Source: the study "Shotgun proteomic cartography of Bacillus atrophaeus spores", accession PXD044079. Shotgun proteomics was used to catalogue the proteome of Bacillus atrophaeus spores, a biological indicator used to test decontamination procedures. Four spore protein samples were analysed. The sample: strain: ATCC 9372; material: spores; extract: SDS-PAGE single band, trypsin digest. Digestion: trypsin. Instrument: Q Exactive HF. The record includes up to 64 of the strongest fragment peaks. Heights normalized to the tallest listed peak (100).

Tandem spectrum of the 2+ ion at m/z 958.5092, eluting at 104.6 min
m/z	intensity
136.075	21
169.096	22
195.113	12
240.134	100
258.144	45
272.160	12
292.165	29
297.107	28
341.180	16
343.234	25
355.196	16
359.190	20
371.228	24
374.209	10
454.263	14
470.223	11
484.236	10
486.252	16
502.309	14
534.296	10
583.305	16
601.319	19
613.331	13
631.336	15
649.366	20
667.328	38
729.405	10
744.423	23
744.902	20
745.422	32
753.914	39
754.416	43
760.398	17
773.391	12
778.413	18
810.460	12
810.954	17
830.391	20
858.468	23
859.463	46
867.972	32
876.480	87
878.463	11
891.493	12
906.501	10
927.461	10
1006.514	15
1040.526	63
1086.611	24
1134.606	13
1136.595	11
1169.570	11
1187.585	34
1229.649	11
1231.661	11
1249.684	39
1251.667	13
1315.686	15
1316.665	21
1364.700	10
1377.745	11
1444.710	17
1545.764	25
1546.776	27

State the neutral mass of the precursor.
Applying (m/z − 1.00728) × 2 yields 1915.004 Da.

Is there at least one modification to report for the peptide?
No, nothing to report.

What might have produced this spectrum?
* VSALTEKFPLYKELDY	99%

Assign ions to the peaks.
136.075 -> imm(Y) | 169.096 -> b2-H2O | 240.134 -> b3-H2O | 258.144 -> b3 | 272.160 -> internal SAL | 292.165 -> internal YK | 297.107 -> y2 | 341.180 -> internal TEK-H2O | 343.234 -> a4 | 359.190 -> internal TEK | 371.228 -> b4 | 374.209 -> internal PLY | 454.263 -> b5-H2O | 486.252 -> internal KELD | 583.305 -> b6-H2O | 601.319 -> b6 | 667.328 -> y5 | 729.405 -> b7 | 744.423 -> internal PLYKEL | 744.902 -> b13-H2O^2 | 753.914 -> b13^2 | 754.416 -> b13^2 iso1 | 773.391 -> y12^2 | 810.460 -> b14^2 | 830.391 -> y6 | 858.468 -> b8-H2O | 859.463 -> b8-NH3 | 867.972 -> b15^2 | 876.480 -> b8 | 1040.526 -> y8 | 1086.611 -> b10 | 1169.570 -> y9-H2O | 1187.585 -> y9 | 1231.661 -> b11-H2O | 1249.684 -> b11 | 1315.686 -> y10 | 1444.710 -> y11 | 1545.764 -> y12 | 1546.776 -> y12 iso1

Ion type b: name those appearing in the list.
b3, b4, b6, b7, b8, b10, b11, b13, b14 and b15.

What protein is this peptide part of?
Serine hydroxymethyltransferase (glyA, A0ABM5M243), residues 400 to 415.

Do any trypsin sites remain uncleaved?
No cut occurred after K7 and K12, so the count is 2.

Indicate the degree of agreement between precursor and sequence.
Referenced to the computed m/z of 958.5062, the error is +3.1 ppm.